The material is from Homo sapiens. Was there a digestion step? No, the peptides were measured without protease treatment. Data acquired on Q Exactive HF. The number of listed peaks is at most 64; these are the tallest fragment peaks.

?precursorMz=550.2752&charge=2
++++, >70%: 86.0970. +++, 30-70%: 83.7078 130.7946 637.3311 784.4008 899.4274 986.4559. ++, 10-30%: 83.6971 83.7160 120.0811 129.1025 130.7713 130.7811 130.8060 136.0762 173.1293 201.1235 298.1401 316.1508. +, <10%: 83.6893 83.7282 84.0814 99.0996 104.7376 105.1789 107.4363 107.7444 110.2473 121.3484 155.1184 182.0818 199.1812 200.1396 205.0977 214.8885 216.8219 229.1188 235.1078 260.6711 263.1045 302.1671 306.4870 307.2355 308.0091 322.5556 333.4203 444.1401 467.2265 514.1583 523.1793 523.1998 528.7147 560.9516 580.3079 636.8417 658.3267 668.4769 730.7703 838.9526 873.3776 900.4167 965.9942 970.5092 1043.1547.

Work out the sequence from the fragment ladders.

Precursor m/z 550.2752, charge 2+, neutral mass 1098.536 Da.

The y-ion series, read from the C-terminus, with a start of 19.018 (water plus a proton):
y1 182.0818: +163.0640 = Y
y3 467.2265: +285.1447 = a gap (could be E + R, or V + W, in either order)
y4 580.3079: +113.0814 = L/I
y5 637.3311: +57.0232 = G
y6 784.4008: +147.0697 = F
y7 899.4274: +115.0266 = D
y8 986.4559: +87.0285 = S
Step from the last y ion to MH+: 113.09 = L/I

The b-ion series, read from the N-terminus, with a start of 1.007 (one proton):
b2 201.1235: +200.1162 = a gap (could be L/I + S, or T + V, in either order)
b3 316.1508: +115.0273 = D

What the steps support is LSDFGL[285.1447 Da]Y; they leave the rest open. L is written for L/I.

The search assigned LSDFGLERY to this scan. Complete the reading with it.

ER accounts for the 285.1447 gap (calc. 285.144).
Total: 1098.535 Da calculated, 1098.536 Da from the precursor.

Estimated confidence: firm
Interpreted peaks: {"86.10": "imm(L/I)", "120.08": "imm(F)", "136.08": "imm(Y)", "173.13": "a2", "182.08": "y1", "201.12": "b2", "205.10": "int FG", "235.11": "int DF-CO", "263.10": "int DF", "298.14": "b3-H2O", "316.15": "b3", "467.23": "y3", "580.31": "y4", "637.33": "y5", "784.40": "y6", "899.43": "y7", "986.46": "y8"}